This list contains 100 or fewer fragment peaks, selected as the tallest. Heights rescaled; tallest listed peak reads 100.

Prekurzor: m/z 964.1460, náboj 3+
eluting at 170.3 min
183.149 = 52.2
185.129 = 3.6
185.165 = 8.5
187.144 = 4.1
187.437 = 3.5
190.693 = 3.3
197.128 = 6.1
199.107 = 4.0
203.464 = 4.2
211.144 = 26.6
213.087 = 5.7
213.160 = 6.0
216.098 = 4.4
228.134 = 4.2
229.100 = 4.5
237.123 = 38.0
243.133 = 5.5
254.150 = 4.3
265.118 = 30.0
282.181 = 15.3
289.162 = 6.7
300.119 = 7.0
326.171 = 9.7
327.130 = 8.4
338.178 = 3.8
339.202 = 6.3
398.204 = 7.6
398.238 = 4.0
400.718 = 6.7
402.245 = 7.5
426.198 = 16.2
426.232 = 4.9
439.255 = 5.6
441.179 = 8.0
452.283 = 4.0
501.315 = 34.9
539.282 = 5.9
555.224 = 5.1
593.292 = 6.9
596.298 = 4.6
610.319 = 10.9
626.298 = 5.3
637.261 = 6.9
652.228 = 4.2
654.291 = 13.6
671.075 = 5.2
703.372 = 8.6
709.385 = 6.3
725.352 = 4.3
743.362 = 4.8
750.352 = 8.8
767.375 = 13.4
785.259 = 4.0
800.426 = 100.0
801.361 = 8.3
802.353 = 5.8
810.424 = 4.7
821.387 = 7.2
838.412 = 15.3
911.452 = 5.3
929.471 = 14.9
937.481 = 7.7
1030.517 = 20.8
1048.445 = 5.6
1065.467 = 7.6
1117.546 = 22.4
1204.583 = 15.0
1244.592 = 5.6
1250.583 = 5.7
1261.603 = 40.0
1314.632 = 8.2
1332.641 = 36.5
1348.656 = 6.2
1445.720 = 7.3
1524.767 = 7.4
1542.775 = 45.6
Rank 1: TYFPMPDNVIAVPIAGSSTEPSDVLNR
How sure: confident
Cleavages seen: 15 of 26
Source protein: Penicillin-binding protein 1 (ponA, Q8KFZ4)
Protein positions: 670-696
Observed mass: 2889.416 Da
Annotation: int. PI-CO 183.15; int. IA 185.13; int. VI-CO 185.17; int. VP 197.13; int. PI 211.14; int. PD 213.09; int. VI 213.16; int. AGS 216.10; int. LN 228.13; int. PM 229.10; a2 237.12; b2 265.12; int. PIA 282.18; y2 289.16; int. PSD 300.12; int. PDN 327.13; int. PIAG 339.20; int. NVIA 398.24; y7++ 400.72; y3 402.25; int. PDNV 426.20; int. PIAGS 426.23; int. PMPD 441.18; y4 501.32; int. PDNVI 539.28; int. PMPDN 555.22; int. PDNVIA 610.32; int. PMPDNV 654.29; y6 703.37; y7 800.43; y8-H2O 911.45; y8 929.47; y9 1030.52; b9-NH3 1048.45; b9 1065.47; y10 1117.55; y11 1204.58; y12 1261.60; y13-H2O 1314.63; y13 1332.64; b12 1348.66; b13 1445.72; y15-H2O 1524.77; y15 1542.78

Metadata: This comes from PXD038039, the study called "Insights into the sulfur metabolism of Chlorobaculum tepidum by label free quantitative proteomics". Source organism: Chlorobaculum tepidum TLS. Recorded for this sample: material: whole cell lysate; time: 20 hours post incubation. The peptides result from digestion with trypsin. MS/MS fragmentation: HCD.